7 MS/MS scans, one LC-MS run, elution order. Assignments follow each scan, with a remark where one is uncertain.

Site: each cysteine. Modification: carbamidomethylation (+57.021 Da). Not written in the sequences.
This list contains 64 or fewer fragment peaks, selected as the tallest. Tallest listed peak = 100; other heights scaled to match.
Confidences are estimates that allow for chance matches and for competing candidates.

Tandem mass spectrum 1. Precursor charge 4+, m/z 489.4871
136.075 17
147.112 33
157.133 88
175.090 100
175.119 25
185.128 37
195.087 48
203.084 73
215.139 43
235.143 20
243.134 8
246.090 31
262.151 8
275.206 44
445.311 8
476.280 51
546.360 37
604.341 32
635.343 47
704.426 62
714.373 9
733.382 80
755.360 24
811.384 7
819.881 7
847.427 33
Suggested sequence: MALEGKDDNEM[Oxidation]GTTAVKK selected as M+1 (prob. 0.90)
Calculated mass: 1952.9183 Da; Bonds covered: 8 of 17; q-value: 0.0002
Peaks accounted for: 147.112 y1, 157.133 AL-CO internal, 175.090 a2, 185.128 AL internal, 203.084 b2, 215.139 LE-CO internal, 243.134 LE internal, 275.206 y2, 445.311 y4, 546.360 y5, 704.426 y7, 755.360 y14++, 819.881 y15++

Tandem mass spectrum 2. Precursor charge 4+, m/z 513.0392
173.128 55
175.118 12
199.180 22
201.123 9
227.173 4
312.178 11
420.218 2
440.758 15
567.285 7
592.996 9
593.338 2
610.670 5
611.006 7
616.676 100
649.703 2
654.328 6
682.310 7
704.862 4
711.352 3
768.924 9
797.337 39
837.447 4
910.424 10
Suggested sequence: TVALRVPTGSADAVRIEHR selected as M+1 (prob. 0.40); else TVALRVPTGSADAVRLEHR selected as M+1 (prob. 0.40); else TVAIRVPTGSADAVRIEHR selected as M+1 (prob. 0.05)
Leucine and isoleucine cannot be told apart here.
Peaks accounted for, taking the likeliest candidate: 173.128 a2, 175.118 y1, 201.123 b2, 312.178 y2, 440.758 y7++, 592.996 y16+++, 616.676 y17+++, 649.703 y18+++, 704.862 y13++

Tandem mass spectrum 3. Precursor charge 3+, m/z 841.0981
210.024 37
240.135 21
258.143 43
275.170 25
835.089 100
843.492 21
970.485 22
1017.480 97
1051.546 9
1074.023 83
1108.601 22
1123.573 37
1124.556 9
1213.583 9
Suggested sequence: NRDAITGLEGEGAQGAHDLGALVQK selected as M+1 (prob. 0.90)
Calculated mass: 2519.2728 Da; Bonds covered: 7 of 24; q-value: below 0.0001
Peaks accounted for: 258.143 y2-NH3, 275.170 y2, 835.089 precursor-NH3+++, 843.492 y8, 970.485 b9, 1017.480 b21++, 1074.023 b22++, 1108.601 y11, 1123.573 b23++, 1213.583 b12

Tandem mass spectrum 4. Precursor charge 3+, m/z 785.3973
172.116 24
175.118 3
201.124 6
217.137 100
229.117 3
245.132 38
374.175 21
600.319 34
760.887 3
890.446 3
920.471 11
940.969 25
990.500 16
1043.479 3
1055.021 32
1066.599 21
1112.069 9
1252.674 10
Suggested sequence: MLEVTSTAHMWPSKEFFLAK selected as M+1 (prob. 0.90)
Calculated mass: 2352.1646 Da; Bonds covered: 7 of 19; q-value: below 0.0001
Peaks accounted for: 201.124 y2-NH3, 217.137 a2, 229.117 EV internal, 245.132 b2, 374.175 b3, 760.887 y12++, 890.446 y15++, 940.969 y16++, 990.500 y17++, 1055.021 y18++, 1066.599 y9, 1252.674 y10

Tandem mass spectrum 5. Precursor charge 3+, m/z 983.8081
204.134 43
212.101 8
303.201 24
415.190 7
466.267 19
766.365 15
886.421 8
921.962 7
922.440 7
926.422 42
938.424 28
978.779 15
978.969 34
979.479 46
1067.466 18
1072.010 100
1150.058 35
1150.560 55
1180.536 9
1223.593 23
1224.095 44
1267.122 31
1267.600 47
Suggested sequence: GTAGQSFGVWNAGGLNLHLEGDANDYVGK selected as M+2 (prob. 0.99)
Calculated mass: 2946.3896 Da; Bonds covered: 14 of 28; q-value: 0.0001
Peaks accounted for: 204.134 y2, 212.101 b3-H2O, 303.201 y3, 415.190 b5, 466.267 y4, 766.365 y7, 886.421 y17++, 921.962 y18++, 938.424 y9, 978.969 y19++, 979.479 y19++ isotope, 1067.466 y10, 1072.010 y20++, 1150.058 y22++, 1150.560 y22++ isotope, 1180.536 y11, 1223.593 y23++, 1224.095 y23++ isotope, 1267.122 y24++

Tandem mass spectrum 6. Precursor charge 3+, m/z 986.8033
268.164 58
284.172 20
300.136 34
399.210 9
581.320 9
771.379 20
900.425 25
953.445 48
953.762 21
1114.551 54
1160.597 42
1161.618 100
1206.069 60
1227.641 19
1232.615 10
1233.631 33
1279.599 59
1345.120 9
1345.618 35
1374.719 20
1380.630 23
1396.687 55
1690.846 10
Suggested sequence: VPAMFGGPWDAHGQMFLTLEAMGVEHK selected as M+2 (prob. 0.90)
Calculated mass: 2955.3870 Da; Bonds covered: 11 of 26; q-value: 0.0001
Peaks accounted for: 268.164 b3, 284.172 y2, 300.136 PAM internal, 399.210 b4, 771.379 y7, 900.425 y8, 1114.551 y10, 1206.069 y22++, 1227.641 y11, 1279.599 y23++, 1345.120 y24++, 1345.618 y24++ isotope, 1374.719 y12, 1380.630 y25++, 1690.846 y15

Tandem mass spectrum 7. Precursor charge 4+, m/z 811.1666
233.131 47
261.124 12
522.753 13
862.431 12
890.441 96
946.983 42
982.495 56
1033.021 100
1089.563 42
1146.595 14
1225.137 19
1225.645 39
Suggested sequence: M[Oxidation]ISSQEVGTLITALGCGIGREEYNIDKLR selected as M+2 (prob. 0.90)
Calculated mass: 3238.6326 Da; Bonds covered: 7 of 28; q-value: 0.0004
Peaks accounted for: 233.131 a2, 261.124 b2, 890.441 y15++, 946.983 y16++, 982.495 y17++, 1033.021 y18++, 1089.563 y19++, 1225.137 y22++, 1225.645 y22++ isotope

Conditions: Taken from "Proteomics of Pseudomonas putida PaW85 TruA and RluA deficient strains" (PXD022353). Organism: Pseudomonas putida KT2440. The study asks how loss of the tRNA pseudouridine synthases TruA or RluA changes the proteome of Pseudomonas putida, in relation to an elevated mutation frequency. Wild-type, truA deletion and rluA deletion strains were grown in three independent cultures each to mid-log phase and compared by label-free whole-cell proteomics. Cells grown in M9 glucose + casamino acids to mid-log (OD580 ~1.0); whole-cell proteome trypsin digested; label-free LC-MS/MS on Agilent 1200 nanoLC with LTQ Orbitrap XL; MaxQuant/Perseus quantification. The sample: strain: PaW85 (KT2440 isogenic); material: whole cells; genotype: truA deletion; medium: M9 glucose + casamino acids; time: mid-log phase. Digestion: trypsin. Which instrument? LTQ Orbitrap XL.